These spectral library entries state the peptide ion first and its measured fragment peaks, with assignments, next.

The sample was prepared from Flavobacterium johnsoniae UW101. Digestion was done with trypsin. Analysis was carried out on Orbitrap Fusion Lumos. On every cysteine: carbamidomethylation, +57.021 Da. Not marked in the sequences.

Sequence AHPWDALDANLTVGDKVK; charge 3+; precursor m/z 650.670
- 157.132=14
- 159.075=7
- 159.091=9 [immonium W]
- 166.060=20
- 173.127=14 [int. TV-CO]
- 175.118=12
- 178.209=7
- 181.107=34 [a_2+]
- 183.148=13
- 192.076=43
- 197.128=7
- 200.138=7
- 201.122=10 [int. TV]
- 204.133=7
- 209.091=7
- 209.102=100 [b_2+]
- 211.143=10
- 226.118=8
- 229.117=7 [int. LD]
- 244.128=9 [int. DK]
- 246.180=13 [y_2+]
- 256.143=28 [int. PW-CO]
- 283.139=12
- 284.138=25 [int. PW]
- 301.114=7 [int. DAN]
- 301.149=8 [int. GDK]
- 306.155=7 [b_3+]
- 367.197=6
- 373.170=6 [int. TVGD]
- 374.275=18 [y_3+]
- 382.207=11
- 399.164=49 [int. PWD]
- 400.217=31 [int. ANLT]
- 420.219=15
- 438.233=8
- 447.254=7
- 470.201=33 [int. PWDA]
- 489.303=8 [y_4+]
- 499.285=13
- 528.311=7 [y_5-H2O+]
- 535.242=9
- 546.323=49 [y_5+]
- 583.284=12 [int. PWDAL]
- 587.318=7
- 600.334=11
- 607.260=10 [b_5+]
- 645.390=41 [y_6+]
- 678.295=31 [b_6+]
- 698.311=36 [int. PWDALD]
- 728.424=8 [y_7-H2O+]
- 746.437=56 [y_7+]
- 791.380=10 [b_7+]
- 794.397=9
- 859.519=14 [y_8+]
- 871.957=8
- 883.388=14
- 906.406=23 [b_8+]
- 973.568=10 [y_9+]
- 977.443=21 [b_9+]
- 1044.601=10 [y_10+]
- 1091.487=29 [b_10+]
- 1159.624=18 [y_11+]
- 1441.734=8 [y_14-NH3+]
- 1459.750=8
Est. probability: 0.99